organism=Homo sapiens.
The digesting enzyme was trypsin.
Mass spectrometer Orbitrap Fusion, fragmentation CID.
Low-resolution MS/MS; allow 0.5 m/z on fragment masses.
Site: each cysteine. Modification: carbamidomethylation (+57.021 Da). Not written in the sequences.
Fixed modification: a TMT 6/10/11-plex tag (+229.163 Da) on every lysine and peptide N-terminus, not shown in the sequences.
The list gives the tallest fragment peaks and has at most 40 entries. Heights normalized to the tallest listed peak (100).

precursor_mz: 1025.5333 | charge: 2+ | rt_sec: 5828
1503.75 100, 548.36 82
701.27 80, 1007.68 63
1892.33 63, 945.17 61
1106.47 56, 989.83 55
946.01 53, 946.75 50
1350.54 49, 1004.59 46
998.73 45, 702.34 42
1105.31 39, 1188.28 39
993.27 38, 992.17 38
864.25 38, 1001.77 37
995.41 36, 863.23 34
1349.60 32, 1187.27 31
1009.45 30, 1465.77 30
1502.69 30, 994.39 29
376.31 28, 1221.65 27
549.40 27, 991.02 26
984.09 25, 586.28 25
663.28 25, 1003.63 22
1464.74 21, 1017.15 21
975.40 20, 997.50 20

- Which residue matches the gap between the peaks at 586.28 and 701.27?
  That is a gap of 114.99, so it matches aspartate (D) (residue mass 115.03).

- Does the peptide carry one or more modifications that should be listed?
  None.

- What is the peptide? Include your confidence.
  NLEDEDIESIDATK
Match confidence: 99%

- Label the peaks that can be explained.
  376.31 (y1 +K), 548.36 (y3 +AT), 663.28 (y4 +D), 863.23 (y6 +SI), 992.17 (y7 +E), 1105.31 (y8 +I), 1349.60 (y10 +ED), 1464.74 (y11 +D), 586.28 (b3 +NLE), 701.27 (b4 +D), 945.17 (b6 +ED), 1187.27 (b8 +IE), 1502.69 (b11 +SID), 975.40 (y7-NH3), 1017.15 (precursor-NH3 2+), 549.40 (y3 M+1), 702.34 (b4 M+1)

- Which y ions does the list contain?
  y1, y3, y4, y6, y7, y8, y10 and y11.

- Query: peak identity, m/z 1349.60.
  The signal at m/z 1349.60 corresponds to y10, namely the last 10 residues (EDIESIDATK), charge 1+.